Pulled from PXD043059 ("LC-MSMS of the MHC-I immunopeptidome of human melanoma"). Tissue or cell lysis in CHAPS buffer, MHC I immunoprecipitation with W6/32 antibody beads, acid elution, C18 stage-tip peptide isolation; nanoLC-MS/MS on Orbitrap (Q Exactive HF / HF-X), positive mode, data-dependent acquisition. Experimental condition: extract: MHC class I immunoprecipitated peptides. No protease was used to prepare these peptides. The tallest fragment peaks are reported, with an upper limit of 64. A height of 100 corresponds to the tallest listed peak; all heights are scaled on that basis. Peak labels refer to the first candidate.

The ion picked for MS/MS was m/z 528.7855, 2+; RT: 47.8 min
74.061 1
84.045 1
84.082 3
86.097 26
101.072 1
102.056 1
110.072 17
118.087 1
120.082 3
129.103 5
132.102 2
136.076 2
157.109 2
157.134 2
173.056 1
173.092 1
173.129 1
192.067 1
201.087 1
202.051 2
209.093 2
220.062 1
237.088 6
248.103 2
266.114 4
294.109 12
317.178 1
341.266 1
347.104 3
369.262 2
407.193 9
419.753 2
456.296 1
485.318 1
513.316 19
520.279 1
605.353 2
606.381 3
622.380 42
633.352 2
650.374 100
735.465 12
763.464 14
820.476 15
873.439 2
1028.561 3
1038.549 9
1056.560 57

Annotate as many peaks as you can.
y2 +M(+15.99)Q at 294.109, y3 +L at 407.193, b3 +RVL at 369.262, b4 +S at 456.296, b5 +G at 513.316, b6 +H at 650.374, b7 +L at 763.464, b6-NH3 at 633.352, b6-NH3^2+ at 317.178, a3 at 341.266, a5 at 485.318, a6 at 622.380, a7 at 735.465, precursor-NH3^2+ at 520.279, precursor at 1056.560, imm Q-NH3 at 84.045, imm L/I at 86.097, imm Q at 101.072, imm H at 110.072

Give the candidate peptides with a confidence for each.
{"RVLSGHLM(+15.99)Q": 0.99}